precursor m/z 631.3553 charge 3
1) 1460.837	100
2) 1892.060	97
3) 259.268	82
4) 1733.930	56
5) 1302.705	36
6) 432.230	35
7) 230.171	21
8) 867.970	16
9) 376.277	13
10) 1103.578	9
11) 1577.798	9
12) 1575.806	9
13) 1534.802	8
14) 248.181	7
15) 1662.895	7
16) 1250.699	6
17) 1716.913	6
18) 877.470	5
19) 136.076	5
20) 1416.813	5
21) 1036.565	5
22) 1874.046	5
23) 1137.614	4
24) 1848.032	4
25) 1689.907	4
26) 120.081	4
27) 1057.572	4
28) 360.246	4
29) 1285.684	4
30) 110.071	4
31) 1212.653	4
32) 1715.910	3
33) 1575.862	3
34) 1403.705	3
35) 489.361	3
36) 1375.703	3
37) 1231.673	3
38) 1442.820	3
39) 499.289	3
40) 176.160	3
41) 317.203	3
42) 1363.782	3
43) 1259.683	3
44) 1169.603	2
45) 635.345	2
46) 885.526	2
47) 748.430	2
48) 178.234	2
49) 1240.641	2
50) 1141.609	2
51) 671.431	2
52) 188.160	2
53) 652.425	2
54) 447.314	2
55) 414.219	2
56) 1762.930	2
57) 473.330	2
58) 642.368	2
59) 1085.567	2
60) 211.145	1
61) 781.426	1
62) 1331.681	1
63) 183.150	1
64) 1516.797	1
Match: no confident match

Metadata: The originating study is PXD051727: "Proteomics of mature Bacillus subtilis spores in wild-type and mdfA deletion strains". Sample source (organism): Bacillus subtilis PY79. Experimental condition: strain: PY79; material: mature spores; extract: high pH reversed-phase peptide fraction; fraction: 5. Protein cleavage by trypsin. The peptides were measured on Orbitrap Fusion.